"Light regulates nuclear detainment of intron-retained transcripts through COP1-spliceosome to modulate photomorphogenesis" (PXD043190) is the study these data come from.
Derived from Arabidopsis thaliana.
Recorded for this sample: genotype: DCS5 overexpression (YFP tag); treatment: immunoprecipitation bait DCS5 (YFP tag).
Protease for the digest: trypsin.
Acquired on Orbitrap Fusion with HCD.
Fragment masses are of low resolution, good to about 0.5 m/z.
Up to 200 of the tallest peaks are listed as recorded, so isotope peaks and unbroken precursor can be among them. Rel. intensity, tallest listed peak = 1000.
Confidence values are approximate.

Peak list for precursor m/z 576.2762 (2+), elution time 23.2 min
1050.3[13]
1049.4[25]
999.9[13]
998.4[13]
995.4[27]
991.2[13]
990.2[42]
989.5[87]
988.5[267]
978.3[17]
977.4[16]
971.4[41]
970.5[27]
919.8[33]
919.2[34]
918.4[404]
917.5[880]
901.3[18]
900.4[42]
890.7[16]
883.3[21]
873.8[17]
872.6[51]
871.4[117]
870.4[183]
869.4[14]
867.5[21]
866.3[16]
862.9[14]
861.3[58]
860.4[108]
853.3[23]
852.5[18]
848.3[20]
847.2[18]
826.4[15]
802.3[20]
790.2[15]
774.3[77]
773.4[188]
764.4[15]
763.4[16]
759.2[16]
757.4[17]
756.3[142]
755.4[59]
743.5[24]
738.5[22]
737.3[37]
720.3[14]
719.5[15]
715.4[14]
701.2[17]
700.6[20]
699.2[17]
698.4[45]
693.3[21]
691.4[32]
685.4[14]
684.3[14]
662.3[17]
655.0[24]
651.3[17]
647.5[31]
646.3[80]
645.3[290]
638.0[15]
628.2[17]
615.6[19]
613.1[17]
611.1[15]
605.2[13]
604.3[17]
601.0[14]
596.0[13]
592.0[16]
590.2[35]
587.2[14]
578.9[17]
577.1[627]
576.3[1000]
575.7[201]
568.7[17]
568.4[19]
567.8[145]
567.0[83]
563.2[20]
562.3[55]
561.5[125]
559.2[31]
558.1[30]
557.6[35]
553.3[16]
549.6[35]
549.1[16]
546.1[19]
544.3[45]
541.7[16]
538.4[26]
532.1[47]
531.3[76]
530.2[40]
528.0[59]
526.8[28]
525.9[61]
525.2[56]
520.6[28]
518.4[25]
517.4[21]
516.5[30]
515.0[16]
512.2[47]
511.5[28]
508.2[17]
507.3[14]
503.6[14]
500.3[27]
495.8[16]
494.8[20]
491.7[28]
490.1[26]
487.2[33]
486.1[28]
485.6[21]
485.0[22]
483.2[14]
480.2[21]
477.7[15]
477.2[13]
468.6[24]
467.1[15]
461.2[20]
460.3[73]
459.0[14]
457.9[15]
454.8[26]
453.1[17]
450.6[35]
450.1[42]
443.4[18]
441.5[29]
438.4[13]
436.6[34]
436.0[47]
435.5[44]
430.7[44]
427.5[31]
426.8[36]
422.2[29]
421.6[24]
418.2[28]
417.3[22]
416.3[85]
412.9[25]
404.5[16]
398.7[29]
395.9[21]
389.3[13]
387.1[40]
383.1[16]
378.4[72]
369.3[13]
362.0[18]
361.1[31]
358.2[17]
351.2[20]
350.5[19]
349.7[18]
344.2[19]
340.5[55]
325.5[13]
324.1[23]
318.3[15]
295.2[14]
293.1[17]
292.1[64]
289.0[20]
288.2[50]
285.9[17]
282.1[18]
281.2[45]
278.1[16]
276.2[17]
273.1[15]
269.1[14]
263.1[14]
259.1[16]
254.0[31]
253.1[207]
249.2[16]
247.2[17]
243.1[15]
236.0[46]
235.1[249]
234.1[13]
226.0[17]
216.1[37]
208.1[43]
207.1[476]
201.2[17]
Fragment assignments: 288.2 [y2 +IR]; 416.3 [y3 +Q]; 531.3 [y4 +D]; 645.3 [y5 +N]; 773.4 [y6 +Q]; 860.4 [y7 +S]; 917.5 [y8 +G]; 988.5 [y9 +A]; 235.1 [b2 +YA]; 292.1 [b3 +G]; 755.4 [y6-H2O]; 756.3 [y6-NH3]; 378.4 [y6-H2O 2+]; 900.4 [y8-NH3]; 970.5 [y9-H2O]; 971.4 [y9-NH3]; 207.1 [a2]; 567.0 [prec-H2O 2+]; 417.3 [y3 M+1]; 646.3 [y5 M+1]; 757.4 [y6-NH3 M+1]; 774.3 [y6 M+1]; 861.3 [y7 M+1]; 901.3 [y8-NH3 M+1]; 918.4 [y8 M+1]; 989.5 [y9 M+1]
Call: YAGSQNDQIR (99%)
Elemental formula: C47H74N16O18; Calculated mass: 1150.5367 Da; Error: +1.0 ppm; Intensity explained: 38%; Bonds covered: 8 of 9; Taxon: Arabidopsis thaliana; Termini: one end was not made by the enzyme; Residues whose order the peaks leave open: I9-R10